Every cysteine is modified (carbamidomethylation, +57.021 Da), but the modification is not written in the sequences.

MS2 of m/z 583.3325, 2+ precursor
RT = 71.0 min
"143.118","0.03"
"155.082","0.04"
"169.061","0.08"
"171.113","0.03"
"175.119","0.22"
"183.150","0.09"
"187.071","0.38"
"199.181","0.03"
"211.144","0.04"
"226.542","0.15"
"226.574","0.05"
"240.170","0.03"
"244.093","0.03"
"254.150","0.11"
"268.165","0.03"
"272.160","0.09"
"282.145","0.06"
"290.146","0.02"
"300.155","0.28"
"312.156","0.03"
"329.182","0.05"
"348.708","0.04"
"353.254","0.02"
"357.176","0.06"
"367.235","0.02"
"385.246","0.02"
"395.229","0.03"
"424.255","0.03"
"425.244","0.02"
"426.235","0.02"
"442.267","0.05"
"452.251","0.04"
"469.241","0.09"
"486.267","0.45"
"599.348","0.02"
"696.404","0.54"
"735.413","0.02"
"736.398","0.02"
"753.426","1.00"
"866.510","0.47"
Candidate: EGILGPIPVDR
Certainty: secure, 99%
Modified residues: none | Calculated mass: 1164.6503 Da | Error: +0.1 ppm | Backbone bonds with an ion: 8 of 10 | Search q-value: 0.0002 | Protein's organism: Fervidobacterium changbaicum | Precursor neutral mass: 1164.650 Da
Ions assigned:
143.118,int GI-CO
155.082,int GP
169.061,b2-H2O
171.113,int GI
175.119,y1
183.150,int PI-CO
187.071,b2
211.144,int PI
268.165,int LGP
272.160,a3
282.145,b3-H2O
290.146,y2
300.155,b3
312.156,int PVD
348.708,y6(2+)
395.229,b4-H2O
425.244,y8-NH3(2+)
452.251,b5-H2O
469.241,y4-NH3
486.267,y4
599.348,y5
696.404,y6
735.413,y7-H2O
736.398,y7-NH3
753.426,y7
866.510,y8

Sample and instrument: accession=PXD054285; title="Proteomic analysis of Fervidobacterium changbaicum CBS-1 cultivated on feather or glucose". Species of origin: Fervidobacterium changbaicum. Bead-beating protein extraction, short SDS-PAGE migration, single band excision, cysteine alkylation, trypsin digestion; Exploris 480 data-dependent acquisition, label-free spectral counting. Sample conditions: strain: CBS-1; genome: CP026721. Protease used: trypsin. The data come from Orbitrap Exploris 480.